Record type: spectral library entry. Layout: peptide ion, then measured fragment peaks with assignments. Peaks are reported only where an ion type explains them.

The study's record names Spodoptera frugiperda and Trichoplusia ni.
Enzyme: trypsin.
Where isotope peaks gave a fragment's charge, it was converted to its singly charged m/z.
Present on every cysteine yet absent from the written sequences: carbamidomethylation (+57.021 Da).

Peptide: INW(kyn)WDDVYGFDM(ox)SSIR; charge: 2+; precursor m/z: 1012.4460
120.081 131 imm(F)
136.076 155 imm(Y)
159.091 337 imm(W)
175.119 373 y1
211.107 120 b2-NH3
228.134 509 b2
418.208 149 b3
545.306 447 y5-CH4SO
609.302 216 y5
660.334 146 y6-CH4SO
724.327 110 y6
864.420 681 y8-CH4SO
871.394 106 y7
928.417 450 y8
1027.484 999 y9-CH4SO
1091.481 553 y9
1126.553 341 y10-CH4SO
1190.556 109 y10
1241.582 356 y11-CH4SO
1356.609 526 y12-CH4SO
1420.603 197 y12
1542.680 242 y13-CH4SO
Estimated probability: 0.90